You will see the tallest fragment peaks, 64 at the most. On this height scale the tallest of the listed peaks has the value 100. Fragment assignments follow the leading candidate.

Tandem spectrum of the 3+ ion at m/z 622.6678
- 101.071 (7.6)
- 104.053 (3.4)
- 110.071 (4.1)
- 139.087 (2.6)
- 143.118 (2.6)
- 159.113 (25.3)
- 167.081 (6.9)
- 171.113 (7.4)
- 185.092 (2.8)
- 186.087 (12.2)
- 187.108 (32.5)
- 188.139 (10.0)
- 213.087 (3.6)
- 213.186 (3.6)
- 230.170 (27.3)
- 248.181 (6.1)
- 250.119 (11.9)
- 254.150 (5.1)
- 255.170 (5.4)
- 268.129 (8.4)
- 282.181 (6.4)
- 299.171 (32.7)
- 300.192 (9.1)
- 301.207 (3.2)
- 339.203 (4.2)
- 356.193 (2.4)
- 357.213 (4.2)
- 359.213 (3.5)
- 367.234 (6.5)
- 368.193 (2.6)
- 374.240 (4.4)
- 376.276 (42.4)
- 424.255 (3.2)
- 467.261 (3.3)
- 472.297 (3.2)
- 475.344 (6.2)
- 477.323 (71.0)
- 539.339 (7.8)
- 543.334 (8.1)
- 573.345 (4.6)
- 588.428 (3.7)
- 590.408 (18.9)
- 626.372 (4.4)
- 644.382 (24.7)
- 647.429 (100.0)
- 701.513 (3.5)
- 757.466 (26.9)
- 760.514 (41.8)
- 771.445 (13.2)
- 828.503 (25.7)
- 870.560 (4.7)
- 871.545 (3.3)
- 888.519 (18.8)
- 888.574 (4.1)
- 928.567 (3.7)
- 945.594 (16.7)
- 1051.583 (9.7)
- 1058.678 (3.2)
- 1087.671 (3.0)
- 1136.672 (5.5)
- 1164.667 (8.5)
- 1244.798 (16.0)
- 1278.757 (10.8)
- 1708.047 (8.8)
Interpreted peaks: 376.276 (y(1) +K[TMT6plex]) | 539.339 (y(2) +Y) | 301.207 (b(1) +[TMT6plex]-A) | 543.334 (b(3) +LE) | 771.445 (b(5) +LD) | 230.170 (tag ion)
Rank 1: [TMT6plex]-ALELDPDNETYK[TMT6plex] [strong, 90%]
Modified residues: a TMT 6/10/11-plex tag on the N-terminus and a TMT 6/10/11-plex tag on K12 | Share of listed intensity explained: 13% | Cleavages seen: 5 of 11 | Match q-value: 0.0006 | Source protein: Small glutamine-rich tetratricopeptide repeat-containing protein alpha (SGTA, O43765) | Location: 185-196 | Order not fixed by the main ion series: L2-E3, L4-D5, P6-T10

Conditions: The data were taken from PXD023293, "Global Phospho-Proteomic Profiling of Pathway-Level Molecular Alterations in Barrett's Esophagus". Organism(s): Homo sapiens. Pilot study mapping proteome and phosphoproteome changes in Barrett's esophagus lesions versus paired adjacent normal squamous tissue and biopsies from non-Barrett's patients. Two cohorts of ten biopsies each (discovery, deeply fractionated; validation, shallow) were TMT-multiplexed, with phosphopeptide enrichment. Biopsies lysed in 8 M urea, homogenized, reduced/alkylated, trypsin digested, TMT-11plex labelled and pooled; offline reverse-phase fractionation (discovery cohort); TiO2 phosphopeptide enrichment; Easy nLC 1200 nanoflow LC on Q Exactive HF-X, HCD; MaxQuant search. Sample details: material: esophageal biopsy; multiplexed: Barrett's esophagus, paired adjacent normal and non-Barrett's control biopsies. Protein digestion was performed with trypsin. Mass spectrometer used: Q Exactive HF-X. These are deconvoluted peaks, so an ion of higher charge, the precursor included, can appear at its 1+ m/z.